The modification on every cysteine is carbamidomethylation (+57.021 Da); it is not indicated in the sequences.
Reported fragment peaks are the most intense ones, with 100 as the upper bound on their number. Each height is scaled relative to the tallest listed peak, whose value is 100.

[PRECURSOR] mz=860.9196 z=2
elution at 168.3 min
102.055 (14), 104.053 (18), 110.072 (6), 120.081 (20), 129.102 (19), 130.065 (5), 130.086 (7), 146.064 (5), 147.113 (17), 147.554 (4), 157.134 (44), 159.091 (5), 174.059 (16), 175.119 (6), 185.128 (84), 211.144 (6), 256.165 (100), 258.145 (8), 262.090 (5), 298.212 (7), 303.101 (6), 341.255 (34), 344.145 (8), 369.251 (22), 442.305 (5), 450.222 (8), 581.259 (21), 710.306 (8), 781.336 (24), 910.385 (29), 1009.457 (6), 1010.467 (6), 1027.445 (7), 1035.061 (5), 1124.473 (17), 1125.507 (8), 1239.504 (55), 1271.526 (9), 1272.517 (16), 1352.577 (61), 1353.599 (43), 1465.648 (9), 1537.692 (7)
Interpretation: LAAILDDVEAEMSSEK (confident, 99%)
PTMs: none; Elemental formula: C72H121N17O29S; Theoretical neutral mass: 1719.8237 Da; Precursor mass error: +0.6 ppm; Backbone bonds with an ion: 12 of 15; Neutral mass: 1719.825 Da
What each peak is:
102.055 → immonium E
104.053 → immonium M
129.102 → y1-H2O+
130.086 → y1-NH3+
147.113 → y1+
157.134 → a2+
185.128 → b2+
256.165 → b3+
258.145 → y2-H2O+
298.212 → internal-AIL
341.255 → a4+
344.145 → internal-LDD
369.251 → b4+
450.222 → y4+
581.259 → y5+
710.306 → y6+
781.336 → y7+
910.385 → y8+
1009.457 → y9+
1010.467 → y9+ isotope
1124.473 → y10+
1239.504 → y11+
1352.577 → y12+
1465.648 → y13+

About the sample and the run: Digestion protease: trypsin. Instrument: Q Exactive.